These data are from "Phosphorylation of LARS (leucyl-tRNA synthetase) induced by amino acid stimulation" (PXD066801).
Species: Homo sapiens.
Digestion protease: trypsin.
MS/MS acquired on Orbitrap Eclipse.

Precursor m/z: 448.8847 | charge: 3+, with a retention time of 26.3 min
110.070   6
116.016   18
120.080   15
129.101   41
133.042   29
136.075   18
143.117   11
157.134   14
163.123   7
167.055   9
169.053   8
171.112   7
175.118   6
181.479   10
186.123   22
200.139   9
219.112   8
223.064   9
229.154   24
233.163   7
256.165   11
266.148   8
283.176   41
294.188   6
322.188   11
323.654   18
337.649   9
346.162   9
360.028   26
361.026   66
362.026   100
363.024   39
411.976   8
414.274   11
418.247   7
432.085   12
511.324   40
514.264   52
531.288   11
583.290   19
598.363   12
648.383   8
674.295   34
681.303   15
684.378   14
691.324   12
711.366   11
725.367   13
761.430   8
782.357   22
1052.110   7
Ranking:
1. IREDC[Carbamidomethyl]C[Carbamidomethyl]PGKPL - 0.99
PTMs: carbamidomethylation on C5 and carbamidomethylation on C6; Theoretical neutral mass: 1343.6326 Da; Explained intensity: 22%; Bonds covered: 5 of 10; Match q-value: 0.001; From protein: Leucine--tRNA ligase, cytoplasmic (LARS1, Q9P2J5); Location: 1048-1058; Measured neutral mass: 1343.632 Da
Labelled peaks: 133.042 = imm C(cam), 229.154 = y2, 256.165 = y5++, 337.649 = b5++, 414.274 = y4, 511.324 = y5, 514.264 = b4, 674.295 = b5